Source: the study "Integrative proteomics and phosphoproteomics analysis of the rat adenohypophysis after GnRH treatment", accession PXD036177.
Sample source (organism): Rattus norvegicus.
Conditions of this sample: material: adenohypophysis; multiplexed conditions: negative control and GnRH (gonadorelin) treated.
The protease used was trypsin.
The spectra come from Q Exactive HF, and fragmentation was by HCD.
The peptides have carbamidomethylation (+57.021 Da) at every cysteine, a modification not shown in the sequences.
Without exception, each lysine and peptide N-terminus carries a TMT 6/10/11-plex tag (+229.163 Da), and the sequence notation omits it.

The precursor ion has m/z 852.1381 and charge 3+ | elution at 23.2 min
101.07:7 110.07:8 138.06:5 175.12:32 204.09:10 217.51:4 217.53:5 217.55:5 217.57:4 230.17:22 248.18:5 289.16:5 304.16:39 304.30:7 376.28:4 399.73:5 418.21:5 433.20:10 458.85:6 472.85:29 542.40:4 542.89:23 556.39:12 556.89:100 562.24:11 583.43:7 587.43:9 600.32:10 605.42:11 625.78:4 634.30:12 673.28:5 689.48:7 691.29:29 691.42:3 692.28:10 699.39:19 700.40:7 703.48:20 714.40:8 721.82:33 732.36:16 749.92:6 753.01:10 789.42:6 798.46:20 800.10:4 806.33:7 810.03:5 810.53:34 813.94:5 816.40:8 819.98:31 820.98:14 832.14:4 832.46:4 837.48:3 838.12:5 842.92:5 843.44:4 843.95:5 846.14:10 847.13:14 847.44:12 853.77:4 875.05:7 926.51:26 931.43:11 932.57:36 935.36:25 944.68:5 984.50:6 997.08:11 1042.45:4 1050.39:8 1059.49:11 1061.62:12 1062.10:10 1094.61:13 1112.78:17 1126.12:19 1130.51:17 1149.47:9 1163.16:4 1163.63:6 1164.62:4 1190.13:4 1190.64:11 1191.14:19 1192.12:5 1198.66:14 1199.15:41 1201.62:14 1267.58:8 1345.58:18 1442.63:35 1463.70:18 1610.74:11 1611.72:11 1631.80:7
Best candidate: KKPAPPVVDEDEEEER
Estimated confidence: high, 99%
Calculated mass: 2553.3895 Da; Mass error: +1.2 ppm; Backbone bonds with an ion: 13 of 15; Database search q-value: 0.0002; Source protein: Sister chromatid cohesion protein PDS5 homolog B (Pds5b, Q6TRW4); Protein positions: 1316-1331; Taxon: Rattus norvegicus; Order not fixed by the main ion series: P3-A4, P6-V7
Assigned peaks: 175.12 = y1, 304.16 = y2, 433.20 = y3, 562.24 = y4, 691.29 = y5, 806.33 = y6, 935.36 = y7, 1050.39 = y8, 1149.47 = y9, 1345.58 = y11, 673.28 = y11^2, 1442.63 = y12, 721.82 = y12^2, 1610.74 = y14, 984.50 = y15^2, 587.43 = b1, 944.68 = b2, 472.85 = b2^2, 1112.78 = b4, 556.89 = b4^2, 605.42 = b5^2, 703.48 = b7^2, 753.01 = b8^2, 810.53 = b9^2, 875.05 = b10^2, 932.57 = b11^2, 997.08 = b12^2, 1061.62 = b13^2, 1126.12 = b14^2, 1190.64 = b15^2, 846.14 = precursor-H2O^3, 230.17 = tag ion, 1191.14 = b15^2 13C